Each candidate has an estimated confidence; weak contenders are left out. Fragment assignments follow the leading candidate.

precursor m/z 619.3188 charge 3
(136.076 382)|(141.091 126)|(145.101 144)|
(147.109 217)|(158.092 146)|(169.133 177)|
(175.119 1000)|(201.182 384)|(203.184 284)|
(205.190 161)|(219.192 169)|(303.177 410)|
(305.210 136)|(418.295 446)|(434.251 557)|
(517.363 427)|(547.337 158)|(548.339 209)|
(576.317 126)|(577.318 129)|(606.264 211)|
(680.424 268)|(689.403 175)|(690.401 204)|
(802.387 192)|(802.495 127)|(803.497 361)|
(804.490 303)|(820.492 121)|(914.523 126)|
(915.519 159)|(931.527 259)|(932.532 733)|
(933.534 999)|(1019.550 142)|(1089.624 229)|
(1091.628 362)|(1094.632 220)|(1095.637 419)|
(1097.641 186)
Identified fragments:
Y immonium 136.076
y1-NH3 158.092
y1 175.119
y2 303.177
tag ion 305.210
b1 418.295
b2 517.363
y5 606.264
b3 680.424
y7 802.387
What it could be:
1) (+304.21)-LVYVC(+57.02)DPVMGDQR [90%]
PTMs: an iTRAQ 8-plex tag on the N-terminus and carbamidomethylation on C5 | Formula: C73[13C]7H130N21[15N]O24S2 | Mass error: +3.8 ppm | Matched intensity: 31% | Bonds covered: 7 of 12 | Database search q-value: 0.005 | Stretches of unproven order: V4-D6, P7-V8, M9-D11

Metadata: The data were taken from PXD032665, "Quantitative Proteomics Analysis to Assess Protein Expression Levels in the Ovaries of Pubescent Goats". Derived from Capra hircus. The sample: strain: Anhui white goat; material: ovary; itraq mix: prepubertal and pubertal ovaries. Proteins were cut into peptides with trypsin. Run on Q Exactive HF.